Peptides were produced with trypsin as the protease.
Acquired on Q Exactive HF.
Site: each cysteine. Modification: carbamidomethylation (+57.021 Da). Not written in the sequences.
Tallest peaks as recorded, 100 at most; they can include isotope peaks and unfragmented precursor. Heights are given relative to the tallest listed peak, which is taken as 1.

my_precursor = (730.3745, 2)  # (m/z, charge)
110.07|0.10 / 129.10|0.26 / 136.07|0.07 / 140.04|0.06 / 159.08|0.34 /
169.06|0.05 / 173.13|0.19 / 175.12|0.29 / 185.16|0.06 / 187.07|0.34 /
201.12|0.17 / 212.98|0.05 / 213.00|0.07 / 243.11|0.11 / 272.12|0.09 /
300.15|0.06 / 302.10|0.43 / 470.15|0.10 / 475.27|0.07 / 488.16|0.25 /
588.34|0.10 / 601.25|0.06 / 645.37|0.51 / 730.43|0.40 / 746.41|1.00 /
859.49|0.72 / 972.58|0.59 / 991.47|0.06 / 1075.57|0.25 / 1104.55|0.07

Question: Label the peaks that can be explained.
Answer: 175.12 -> y1 +R | 588.34 -> y5 | 645.37 -> y6 +G | 746.41 -> y7 +T | 859.49 -> y8 +L | 972.58 -> y9 +L | 187.07 -> b2 +DA | 302.10 -> b3 +D | 488.16 -> b5 +GE | 601.25 -> b6 +L | 169.06 -> b2-H2O | 470.15 -> b5-H2O | 159.08 -> a2

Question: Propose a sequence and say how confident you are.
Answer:
#1 DADGELLTGAQTIR [0.99]

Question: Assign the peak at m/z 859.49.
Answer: m/z 859.49 represents y8, namely the last 8 residues (LTGAQTIR), charge 1+.